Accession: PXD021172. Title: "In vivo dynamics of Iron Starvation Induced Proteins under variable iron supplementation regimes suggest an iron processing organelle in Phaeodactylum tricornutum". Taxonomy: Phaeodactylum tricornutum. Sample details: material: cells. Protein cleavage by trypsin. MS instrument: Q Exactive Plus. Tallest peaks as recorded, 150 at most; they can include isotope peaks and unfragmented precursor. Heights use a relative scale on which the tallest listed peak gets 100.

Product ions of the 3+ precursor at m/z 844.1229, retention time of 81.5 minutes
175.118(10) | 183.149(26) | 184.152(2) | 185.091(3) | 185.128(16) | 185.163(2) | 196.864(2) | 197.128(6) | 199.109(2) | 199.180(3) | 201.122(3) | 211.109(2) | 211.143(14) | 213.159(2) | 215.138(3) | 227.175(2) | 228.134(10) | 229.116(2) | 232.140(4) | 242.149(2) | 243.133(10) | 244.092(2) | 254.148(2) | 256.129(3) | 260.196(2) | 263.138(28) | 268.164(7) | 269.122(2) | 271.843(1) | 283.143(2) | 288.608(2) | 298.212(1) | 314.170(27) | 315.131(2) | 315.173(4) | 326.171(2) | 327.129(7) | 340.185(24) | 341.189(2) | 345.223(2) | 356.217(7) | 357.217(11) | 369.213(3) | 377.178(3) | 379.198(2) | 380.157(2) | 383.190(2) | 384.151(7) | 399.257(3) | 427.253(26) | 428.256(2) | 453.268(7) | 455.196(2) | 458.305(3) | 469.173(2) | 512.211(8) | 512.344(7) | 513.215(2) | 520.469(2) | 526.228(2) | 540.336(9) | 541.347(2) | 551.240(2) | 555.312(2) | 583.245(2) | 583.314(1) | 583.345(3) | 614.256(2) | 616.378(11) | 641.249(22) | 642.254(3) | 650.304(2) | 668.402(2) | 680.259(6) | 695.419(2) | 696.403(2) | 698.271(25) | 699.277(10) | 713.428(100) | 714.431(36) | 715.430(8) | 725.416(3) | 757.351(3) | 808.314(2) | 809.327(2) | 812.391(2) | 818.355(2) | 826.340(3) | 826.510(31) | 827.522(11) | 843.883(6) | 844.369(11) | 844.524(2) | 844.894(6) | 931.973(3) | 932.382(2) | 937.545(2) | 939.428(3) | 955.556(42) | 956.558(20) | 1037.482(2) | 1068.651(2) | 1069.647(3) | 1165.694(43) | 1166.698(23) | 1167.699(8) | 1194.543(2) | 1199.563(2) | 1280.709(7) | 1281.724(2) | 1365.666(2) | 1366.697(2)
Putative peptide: AIELLQGPGGDQADPIELPSALLGR
How sure: 99%
Modified residues: none
Theoretical neutral mass: 2529.3439 Da
Precursor mass error: +1.2 ppm
Matched intensity: 71%
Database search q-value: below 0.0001
From protein: Uncharacterized protein (PHATRDRAFT_49015, B7G975)
Residues: 144-168
Taxon: Phaeodactylum tricornutum
Residues the ladder does not order: A1-I2, P8-A13, S20-A21
Peak labels: 175.118 y1, 183.149 PI-CO internal, 184.152 PI-CO internal M+1, 185.091 PS internal, 185.128 b2, 199.180 LL-CO internal, 211.143 PI internal, 215.138 IE-CO internal, 227.175 LL internal, 232.140 y2, 242.149 LQ internal, 243.133 IE internal, 244.092 DQ internal, 256.129 PSA internal, 269.122 GPGG internal, 298.212 ALL internal, 314.170 b3, 315.131 DQA internal, 315.173 b3 M+1, 326.171 DPI internal, 327.129 PGGD internal, 340.185 PIE internal, 341.189 PIE internal M+1, 345.223 y3, 356.217 IEL internal, 357.217 y7²⁺, 369.213 LPSA internal, 399.257 a4, 427.253 b4, 428.256 b4 M+1, 453.268 PIEL internal, 458.305 y4, 512.344 a5, 540.336 b5, 583.345 y11²⁺, 616.378 y6, 668.402 b6, 695.419 y7-H2O, 696.403 y7-NH3, 713.428 y7, 714.431 y7 M+1, 715.430 y7 M+2, 725.416 b7, 826.510 y8, 931.973 y19²⁺, 937.545 y9-H2O, 955.556 y9, 956.558 y9 M+1, 1068.651 y10, 1069.647 y10 M+1, 1165.694 y11, 1166.698 y11 M+1, 1167.699 y11 M+2, 1280.709 y12, 1365.666 b14